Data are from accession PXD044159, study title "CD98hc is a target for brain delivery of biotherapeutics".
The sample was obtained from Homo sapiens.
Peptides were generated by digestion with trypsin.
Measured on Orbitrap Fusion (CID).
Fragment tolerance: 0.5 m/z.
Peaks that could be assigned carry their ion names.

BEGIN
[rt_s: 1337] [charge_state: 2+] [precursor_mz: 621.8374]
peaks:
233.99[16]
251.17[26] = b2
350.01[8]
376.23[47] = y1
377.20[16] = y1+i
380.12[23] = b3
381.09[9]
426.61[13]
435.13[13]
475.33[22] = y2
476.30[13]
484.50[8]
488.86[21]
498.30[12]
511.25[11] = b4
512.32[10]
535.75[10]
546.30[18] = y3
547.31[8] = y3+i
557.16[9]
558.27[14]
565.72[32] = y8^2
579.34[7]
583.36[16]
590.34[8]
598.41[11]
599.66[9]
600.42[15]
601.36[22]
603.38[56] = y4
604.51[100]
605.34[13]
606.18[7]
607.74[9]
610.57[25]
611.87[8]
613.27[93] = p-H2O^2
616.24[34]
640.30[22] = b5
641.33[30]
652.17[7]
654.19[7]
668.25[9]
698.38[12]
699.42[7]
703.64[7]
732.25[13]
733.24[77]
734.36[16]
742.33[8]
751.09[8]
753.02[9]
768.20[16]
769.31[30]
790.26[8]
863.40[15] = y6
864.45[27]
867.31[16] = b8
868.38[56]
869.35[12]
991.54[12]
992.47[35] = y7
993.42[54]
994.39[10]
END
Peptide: LHEMEGAVK[+229.1629]
Confidence in the match: 99%
Mods: a TMT 6/10/11-plex tag on K9; Precursor mass error: -3.1 ppm; Matched intensity: 33%; Neutral mass: 1241.660 Da; Stretches of unproven order: none